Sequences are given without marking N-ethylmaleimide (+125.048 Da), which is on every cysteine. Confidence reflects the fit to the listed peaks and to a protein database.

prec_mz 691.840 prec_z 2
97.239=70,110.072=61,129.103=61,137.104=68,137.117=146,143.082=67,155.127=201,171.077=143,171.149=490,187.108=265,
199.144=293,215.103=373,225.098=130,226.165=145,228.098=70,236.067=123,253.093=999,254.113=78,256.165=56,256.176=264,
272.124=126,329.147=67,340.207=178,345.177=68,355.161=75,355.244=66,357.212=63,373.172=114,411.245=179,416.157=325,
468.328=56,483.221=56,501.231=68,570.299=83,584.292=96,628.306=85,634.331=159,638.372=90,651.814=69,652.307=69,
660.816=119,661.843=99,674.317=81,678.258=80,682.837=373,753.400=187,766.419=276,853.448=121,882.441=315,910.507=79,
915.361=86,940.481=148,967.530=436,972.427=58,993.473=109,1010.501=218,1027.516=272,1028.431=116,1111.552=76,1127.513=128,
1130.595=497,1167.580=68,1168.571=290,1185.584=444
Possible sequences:
#1 DHYGGQEQLVTK[+8.0142] - very likely
Modifications: a heavy SILAC label on K12
Chemical formula: C53[13C]6H91N15[15N]2O21
Calculated mass: 1381.6717 Da
Protein match: RE07815p (Ugt317A1, Q9W228)
Organism: Drosophila melanogaster
Observed mass: 1381.665 Da
Peak labels: y1 at 155.127 | y2 at 256.176 | y3 at 355.244 | y4 at 468.328 | y8 at 910.507 | y9 at 967.530 | y10 at 1130.595 | y11^2 at 634.331 | b2 at 253.093 | b3 at 416.157 | b8 at 915.361 | b10 at 1127.513 | y1-H2O at 137.117 | a2 at 225.098 | parent-H2O^2 at 682.837 | immonium H at 110.072

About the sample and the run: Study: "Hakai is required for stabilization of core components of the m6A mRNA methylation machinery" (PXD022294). The sample was sourced from Drosophila melanogaster. The sample: strain: S2R+; material: cells; silac mix: Hakai knockdown (heavy) vs lacZ control knockdown (light), forward. Digest: trypsin. MS instrument: Q Exactive Plus | fragmentation: HCD.